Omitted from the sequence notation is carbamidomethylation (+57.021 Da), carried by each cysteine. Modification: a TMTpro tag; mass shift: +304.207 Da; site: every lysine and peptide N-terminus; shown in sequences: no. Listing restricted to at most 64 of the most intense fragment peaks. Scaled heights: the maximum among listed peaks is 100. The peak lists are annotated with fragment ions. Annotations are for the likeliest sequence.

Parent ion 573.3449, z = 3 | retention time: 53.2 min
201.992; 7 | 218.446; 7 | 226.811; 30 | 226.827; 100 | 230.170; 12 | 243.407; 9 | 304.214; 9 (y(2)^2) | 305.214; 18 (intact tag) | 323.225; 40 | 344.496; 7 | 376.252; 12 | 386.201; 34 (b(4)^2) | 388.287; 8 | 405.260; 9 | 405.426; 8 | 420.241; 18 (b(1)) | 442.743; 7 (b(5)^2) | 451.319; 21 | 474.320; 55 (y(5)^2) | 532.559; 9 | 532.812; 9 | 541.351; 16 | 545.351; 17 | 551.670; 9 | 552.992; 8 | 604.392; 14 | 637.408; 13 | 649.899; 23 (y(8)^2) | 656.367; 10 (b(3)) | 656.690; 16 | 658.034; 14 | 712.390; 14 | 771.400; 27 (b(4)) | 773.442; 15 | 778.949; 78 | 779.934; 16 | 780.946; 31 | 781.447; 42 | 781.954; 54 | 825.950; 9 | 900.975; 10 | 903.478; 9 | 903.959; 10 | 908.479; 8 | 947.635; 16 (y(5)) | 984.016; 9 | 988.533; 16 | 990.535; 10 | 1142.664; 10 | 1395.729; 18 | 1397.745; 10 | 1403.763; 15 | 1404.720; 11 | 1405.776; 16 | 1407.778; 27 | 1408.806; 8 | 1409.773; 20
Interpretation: DVHDILNKR, 0.95
Modifications: only the fixed ones; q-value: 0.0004; Neutral mass: 1717.013 Da; Stretches of unproven order: V2-H3, L6-N7, K8-R9

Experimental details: The protein sample was treated with trypsin for digestion. Data acquired on Orbitrap Fusion Lumos.